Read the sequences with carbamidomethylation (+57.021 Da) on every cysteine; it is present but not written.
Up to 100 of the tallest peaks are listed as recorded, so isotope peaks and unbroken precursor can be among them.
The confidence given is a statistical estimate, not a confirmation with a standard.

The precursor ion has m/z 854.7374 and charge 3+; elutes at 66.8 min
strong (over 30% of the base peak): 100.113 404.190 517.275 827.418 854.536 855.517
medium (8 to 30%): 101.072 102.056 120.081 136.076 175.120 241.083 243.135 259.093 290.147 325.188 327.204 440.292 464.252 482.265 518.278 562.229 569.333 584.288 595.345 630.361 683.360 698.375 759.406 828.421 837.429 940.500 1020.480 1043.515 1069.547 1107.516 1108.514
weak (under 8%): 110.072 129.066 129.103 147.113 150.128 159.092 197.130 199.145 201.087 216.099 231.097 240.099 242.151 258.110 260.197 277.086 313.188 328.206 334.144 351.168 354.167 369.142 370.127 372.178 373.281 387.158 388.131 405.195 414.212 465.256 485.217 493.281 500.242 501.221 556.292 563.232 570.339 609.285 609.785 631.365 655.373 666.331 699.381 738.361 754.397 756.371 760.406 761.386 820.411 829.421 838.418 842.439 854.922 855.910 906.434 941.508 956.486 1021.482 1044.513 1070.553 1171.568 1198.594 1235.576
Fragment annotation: none
Proposed peptides: none found

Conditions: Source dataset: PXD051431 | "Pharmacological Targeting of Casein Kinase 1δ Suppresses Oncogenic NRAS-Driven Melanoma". Sample organism: Homo sapiens. The study asks how oncogenic NRAS Q61 mutants are stabilised in melanoma and identifies CK1δ and the deubiquitinase USP46 as regulators. Tandem affinity purification coupled to mass spectrometry was used to find interactors of FLAG-S-tagged NRAS Q61R and USP46, compared with an empty vector control, in melanoma cells. Experimental condition: strain: SK-MEL-103; material: cells; treatment: bait: FLAG-S-NRAS Q61R; extract: tandem affinity purification (anti-FLAG then S-protein). Digestion of the proteins employed trypsin. MS2 spectra: HCD, acquired on Q Exactive.